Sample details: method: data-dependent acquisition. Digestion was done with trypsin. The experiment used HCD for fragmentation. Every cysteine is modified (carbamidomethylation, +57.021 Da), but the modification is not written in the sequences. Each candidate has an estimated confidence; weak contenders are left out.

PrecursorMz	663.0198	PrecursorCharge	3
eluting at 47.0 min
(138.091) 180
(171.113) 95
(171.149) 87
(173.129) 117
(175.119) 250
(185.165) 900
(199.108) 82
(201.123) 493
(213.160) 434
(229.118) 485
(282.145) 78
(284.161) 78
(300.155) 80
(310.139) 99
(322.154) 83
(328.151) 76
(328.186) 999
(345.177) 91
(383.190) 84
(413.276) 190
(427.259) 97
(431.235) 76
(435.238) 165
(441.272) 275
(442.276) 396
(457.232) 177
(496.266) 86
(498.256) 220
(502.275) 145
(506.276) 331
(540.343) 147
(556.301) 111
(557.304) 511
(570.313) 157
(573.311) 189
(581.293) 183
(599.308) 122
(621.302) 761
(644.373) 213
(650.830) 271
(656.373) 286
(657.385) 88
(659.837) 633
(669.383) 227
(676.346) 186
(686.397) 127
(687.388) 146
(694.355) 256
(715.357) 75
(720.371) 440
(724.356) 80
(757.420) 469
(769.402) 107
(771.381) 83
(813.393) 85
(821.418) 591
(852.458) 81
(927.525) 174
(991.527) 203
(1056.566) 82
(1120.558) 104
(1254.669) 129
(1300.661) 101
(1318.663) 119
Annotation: y1 +R at 175.12, y2 +M(ox) at 322.15, y3 +L at 435.24, y4 +A at 506.28, y5 +D at 621.30, y6 +V at 720.37, y7 +T at 821.42, y8 +K(ac) at 991.53, y8²⁺ at 496.27, y9 +E at 1120.56, y11 +PT at 1318.66, y11²⁺ at 659.84, y12²⁺ +E at 724.36, b2 +LV at 213.16, b3 +D at 328.19, b4 +I at 441.27, b5 +V at 540.34, b6 +E at 669.38, y4-CH4SO at 442.28, y5-CH4SO at 557.30, y6-CH4SO at 656.37, y7-CH4SO at 757.42, y8-CH4SO at 927.53, y9-CH4SO at 1056.57, y11-CH4SO at 1254.67, y11-H2O at 1300.66, y11-H2O²⁺ at 650.83, y12-H2O²⁺ at 715.36, a2 at 185.17, a4 at 413.28, internal PT-CO at 171.11, internal TV-CO at 173.13, internal PT at 199.11, internal TV at 201.12, internal DI at 229.12, internal EK(ac)-H2O at 282.15, internal EK(ac) at 300.16, internal EPT-H2O at 310.14, internal EPT at 328.15, internal DIVE at 457.23, internal PTEK(ac) at 498.26
Leading candidate: LVDIVEPTEK(ac)TVDALM(ox)R [strong]
Modifications: acetylation on K10 and oxidation on M16 | Molecular formula: C86H147N21O30S | Monoisotopic mass: 1986.0343 Da | Explained intensity: 79% | Bonds covered: 14 of 16 | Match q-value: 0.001 | Observed mass: 1986.038 Da